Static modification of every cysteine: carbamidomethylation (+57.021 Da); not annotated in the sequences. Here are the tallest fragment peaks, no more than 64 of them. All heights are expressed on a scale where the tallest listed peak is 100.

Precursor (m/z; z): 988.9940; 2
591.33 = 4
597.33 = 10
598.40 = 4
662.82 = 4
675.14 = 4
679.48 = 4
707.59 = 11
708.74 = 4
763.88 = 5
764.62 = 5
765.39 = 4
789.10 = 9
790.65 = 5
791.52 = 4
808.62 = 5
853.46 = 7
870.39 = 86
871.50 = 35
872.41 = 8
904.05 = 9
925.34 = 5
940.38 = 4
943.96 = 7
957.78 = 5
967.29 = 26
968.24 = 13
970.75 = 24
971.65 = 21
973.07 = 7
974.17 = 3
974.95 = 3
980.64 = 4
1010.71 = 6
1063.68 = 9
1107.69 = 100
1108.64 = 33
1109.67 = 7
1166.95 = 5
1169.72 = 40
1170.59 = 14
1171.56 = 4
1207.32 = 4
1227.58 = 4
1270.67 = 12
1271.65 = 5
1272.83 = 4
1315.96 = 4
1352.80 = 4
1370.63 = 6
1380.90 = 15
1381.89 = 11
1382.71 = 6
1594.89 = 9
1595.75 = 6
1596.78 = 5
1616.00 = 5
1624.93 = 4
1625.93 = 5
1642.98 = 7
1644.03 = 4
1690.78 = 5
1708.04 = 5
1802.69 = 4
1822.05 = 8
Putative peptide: LRLPQVTPSDSGEYVCR (prob. 99%)
Modifications: only the fixed ones | Elemental formula: C84H137N25O28S | Calculated monoisotopic mass: 1975.9786 Da | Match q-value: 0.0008 | Measured neutral mass: 1975.973 Da | Stretches of unproven order: L1-R2, P4-V6, P8-D10, S11-E13, Y14-V15, C16-R17
Matched peaks: 597.33 is y4 | 598.40 is y4+i | 679.48 is a6 | 707.59 is b6 | 708.74 is b6+i | 789.10 is y14-18^2 | 790.65 is b7-18 | 808.62 is b7 | 853.46 is y7-17 | 870.39 is y7 | 871.50 is y7+i | 1107.69 is b10 | 1108.64 is b10+i | 1169.72 is y10 | 1170.59 is y10+i | 1270.67 is y11 | 1271.65 is y11+i | 1380.90 is b13 | 1381.89 is b13+i | 1594.89 is y14 | 1595.75 is y14+i | 1624.93 is b15-18 | 1625.93 is b15-17 | 1642.98 is b15 | 1644.03 is b15+i | 1708.04 is y15

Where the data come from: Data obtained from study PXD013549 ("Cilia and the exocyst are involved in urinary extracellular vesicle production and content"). Sample organism: Canis lupus familiaris. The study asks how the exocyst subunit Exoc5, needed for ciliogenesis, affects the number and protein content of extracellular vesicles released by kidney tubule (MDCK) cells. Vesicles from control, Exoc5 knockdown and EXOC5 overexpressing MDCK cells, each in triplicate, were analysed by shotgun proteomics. Sample details: strain: MDCK; material: extracellular vesicles from conditioned medium; medium: MEM with 5% exosome-depleted FBS; extract: ultracentrifugation pellet, tryptic digest. Proteins were subjected to digestion with trypsin. Spectrometer: LTQ Orbitrap Elite. Fragment m/z values are accurate only to about 0.5.